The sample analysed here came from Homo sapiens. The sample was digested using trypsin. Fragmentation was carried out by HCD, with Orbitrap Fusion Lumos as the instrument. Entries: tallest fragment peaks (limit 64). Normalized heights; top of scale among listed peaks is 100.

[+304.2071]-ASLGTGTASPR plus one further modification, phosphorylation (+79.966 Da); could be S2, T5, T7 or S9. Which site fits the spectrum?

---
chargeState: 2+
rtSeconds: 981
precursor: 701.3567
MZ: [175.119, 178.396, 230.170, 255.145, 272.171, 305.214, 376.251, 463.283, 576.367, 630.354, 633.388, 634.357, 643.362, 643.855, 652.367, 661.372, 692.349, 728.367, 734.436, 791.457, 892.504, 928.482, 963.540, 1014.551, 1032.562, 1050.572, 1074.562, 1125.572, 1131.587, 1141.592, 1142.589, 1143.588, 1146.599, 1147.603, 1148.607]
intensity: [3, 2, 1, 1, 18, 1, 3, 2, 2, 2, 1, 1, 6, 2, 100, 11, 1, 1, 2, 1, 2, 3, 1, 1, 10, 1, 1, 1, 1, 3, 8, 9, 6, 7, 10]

The modification resides on S9; written in full, [+304.2071]-ASLGTGTAS[+79.9663]PR. Putting the modification on S9 matches b7+ at 892.504 and b8+ at 963.540; putting it on T7 does not. On the basis of b5+ at 734.436, b6+ at 791.457 and b7+ at 892.504, the site that fits is S9, not T5. The site that agrees with b2+ at 463.283, b3+ at 576.367 and b7+ at 892.504 is S9 and not S2.

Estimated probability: 99%
Ions assigned: y1+ at 175.119 | y2-NH3+ at 255.145 | y2+ at 272.171 | whole tag at 305.214 | b1+ at 376.251 | b2+ at 463.283 | b3+ at 576.367 | b4+ at 633.388 | precursor-H3PO4++ at 652.367 | precursor-H2O++ at 692.349 | y8-H3PO4+ at 728.367 | b5+ at 734.436 | b6+ at 791.457 | b7+ at 892.504 | y10-H3PO4+ at 928.482 | b8+ at 963.540 | b9-H3PO4+ at 1032.562